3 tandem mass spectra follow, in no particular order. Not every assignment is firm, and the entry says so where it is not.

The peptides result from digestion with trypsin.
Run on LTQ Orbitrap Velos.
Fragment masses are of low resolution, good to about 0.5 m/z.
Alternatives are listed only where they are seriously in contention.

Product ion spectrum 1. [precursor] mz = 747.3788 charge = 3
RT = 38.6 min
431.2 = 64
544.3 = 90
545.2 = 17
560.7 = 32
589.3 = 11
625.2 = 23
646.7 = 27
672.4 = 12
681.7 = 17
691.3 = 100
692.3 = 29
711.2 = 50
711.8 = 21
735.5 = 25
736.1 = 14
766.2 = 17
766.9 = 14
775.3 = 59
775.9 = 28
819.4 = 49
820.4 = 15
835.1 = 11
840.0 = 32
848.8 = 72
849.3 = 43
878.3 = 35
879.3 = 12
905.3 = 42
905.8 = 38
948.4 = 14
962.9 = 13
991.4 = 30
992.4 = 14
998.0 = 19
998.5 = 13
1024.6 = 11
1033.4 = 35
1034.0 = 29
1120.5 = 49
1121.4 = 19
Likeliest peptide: DDAGHLRLIAGEFDGQKGPSR as its M+1 isotope (40%) / MHAIVLADPSQADAFELGQAR (20%)
The fragments do not clearly separate these candidates.
Observed mass: 2239.115 Da (M+1 peak)
Fragment assignments (top candidate):
431.2 = 64 [unknown]
544.3 = 90 [y5]
545.2 = 17 [y5 isotope]
560.7 = 32 [y10++ or b11++]
589.3 = 11 [y11++]
625.2 = 23 [y12++ or b12++]
646.7 = 27 [y18+++]
672.4 = 12 [y6]
681.7 = 17 [y13++]
691.3 = 100 [unknown]
692.3 = 29 [unknown]
711.2 = 50 [unknown]
711.8 = 21 [unknown]
735.5 = 25 [unknown]
736.1 = 14 [unknown]
766.2 = 17 [unknown]
766.9 = 14 [unknown]
775.3 = 59 [b15-H2O++]
775.9 = 28 [unknown]
819.4 = 49 [unknown]
820.4 = 15 [unknown]
835.1 = 11 [unknown]
840.0 = 32 [unknown]
848.8 = 72 [b16++]
849.3 = 43 [unknown]
878.3 = 35 [b8]
879.3 = 12 [b8 isotope]
905.3 = 42 [unknown]
905.8 = 38 [unknown]
948.4 = 14 [unknown]
962.9 = 13 [unknown]
991.4 = 30 [y9]
992.4 = 14 [y9 isotope]
998.0 = 19 [unknown]
998.5 = 13 [unknown]
1024.6 = 11 [unknown]
1033.4 = 35 [b20++]
1034.0 = 29 [unknown]
1120.5 = 49 [y10]
1121.4 = 19 [y10 isotope]

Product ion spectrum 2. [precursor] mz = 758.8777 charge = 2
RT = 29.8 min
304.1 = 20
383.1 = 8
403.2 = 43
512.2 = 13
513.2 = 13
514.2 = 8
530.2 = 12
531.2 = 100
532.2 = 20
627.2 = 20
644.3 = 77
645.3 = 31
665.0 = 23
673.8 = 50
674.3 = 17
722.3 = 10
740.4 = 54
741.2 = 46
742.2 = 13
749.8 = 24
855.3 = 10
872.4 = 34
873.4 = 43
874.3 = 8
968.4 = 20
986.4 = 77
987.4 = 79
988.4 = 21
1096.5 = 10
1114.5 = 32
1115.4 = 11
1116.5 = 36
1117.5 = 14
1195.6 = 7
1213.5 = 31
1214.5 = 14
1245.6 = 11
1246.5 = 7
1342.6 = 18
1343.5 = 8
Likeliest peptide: GLTEEDLDIQVER (99%)
Modified residues: none
Chemical formula: C63H105N17O26
Matched intensity: 88%
Backbone bonds with an ion: 10 of 12
Observed mass: 1515.741 Da
Fragment assignments:
304.1 = 20 [y2]
383.1 = 8 [b4-H2O]
403.2 = 43 [y3]
512.2 = 13 [b5-H2O]
513.2 = 13 [y4-H2O or b5-NH3]
514.2 = 8 [unknown]
530.2 = 12 [b5]
531.2 = 100 [y4]
532.2 = 20 [y4 isotope]
627.2 = 20 [b6-H2O]
644.3 = 77 [y5]
645.3 = 31 [unknown]
665.0 = 23 [y11-H2O++]
673.8 = 50 [y11++]
674.3 = 17 [unknown]
722.3 = 10 [unknown]
740.4 = 54 [b7-H2O]
741.2 = 46 [unknown]
742.2 = 13 [unknown]
749.8 = 24 [prec-H2O++]
855.3 = 10 [b8-H2O]
872.4 = 34 [y7]
873.4 = 43 [b8]
874.3 = 8 [b8 isotope]
968.4 = 20 [b9-H2O]
986.4 = 77 [b9]
987.4 = 79 [y8]
988.4 = 21 [y8 isotope]
1096.5 = 10 [b10-H2O]
1114.5 = 32 [b10]
1115.4 = 11 [b10 isotope]
1116.5 = 36 [y9]
1117.5 = 14 [y9 isotope]
1195.6 = 7 [b11-H2O]
1213.5 = 31 [b11]
1214.5 = 14 [b11 isotope]
1245.6 = 11 [y10]
1246.5 = 7 [y10 isotope]
1342.6 = 18 [b12]
1343.5 = 8 [b12 isotope]

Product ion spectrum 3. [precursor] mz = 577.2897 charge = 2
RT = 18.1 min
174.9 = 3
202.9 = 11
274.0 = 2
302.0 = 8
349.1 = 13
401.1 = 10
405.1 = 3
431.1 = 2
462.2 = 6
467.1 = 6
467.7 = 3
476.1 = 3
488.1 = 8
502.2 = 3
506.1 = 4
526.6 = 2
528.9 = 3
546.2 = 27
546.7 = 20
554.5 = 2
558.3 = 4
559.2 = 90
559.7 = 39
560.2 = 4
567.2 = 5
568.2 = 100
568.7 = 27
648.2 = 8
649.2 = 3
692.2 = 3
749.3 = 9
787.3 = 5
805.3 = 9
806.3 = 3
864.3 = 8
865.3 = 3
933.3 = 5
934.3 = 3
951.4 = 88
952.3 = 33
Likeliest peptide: TTSDTWITTK (99%)
Modified residues: none
Chemical formula: C50H80N12O19
Matched intensity: 56%
Backbone bonds with an ion: 7 of 9
Observed mass: 1152.565 Da
Fragment assignments:
174.9 = 3 [a2]
202.9 = 11 [b2]
274.0 = 2 [unknown]
302.0 = 8 [unknown]
349.1 = 13 [y3]
401.1 = 10 [unknown]
405.1 = 3 [b4]
431.1 = 2 [unknown]
462.2 = 6 [y4]
467.1 = 6 [unknown]
467.7 = 3 [unknown]
476.1 = 3 [y8++]
488.1 = 8 [b5-H2O]
502.2 = 3 [unknown]
506.1 = 4 [b5]
526.6 = 2 [y9++]
528.9 = 3 [unknown]
546.2 = 27 [unknown]
546.7 = 20 [unknown]
554.5 = 2 [unknown]
558.3 = 4 [unknown]
559.2 = 90 [unknown]
559.7 = 39 [unknown]
560.2 = 4 [unknown]
567.2 = 5 [unknown]
568.2 = 100 [prec-H2O++]
568.7 = 27 [unknown]
648.2 = 8 [y5]
649.2 = 3 [y5 isotope]
692.2 = 3 [b6]
749.3 = 9 [y6]
787.3 = 5 [b7-H2O]
805.3 = 9 [b7]
806.3 = 3 [b7 isotope]
864.3 = 8 [y7]
865.3 = 3 [y7 isotope]
933.3 = 5 [y8-H2O]
934.3 = 3 [unknown]
951.4 = 88 [y8]
952.3 = 33 [y8 isotope]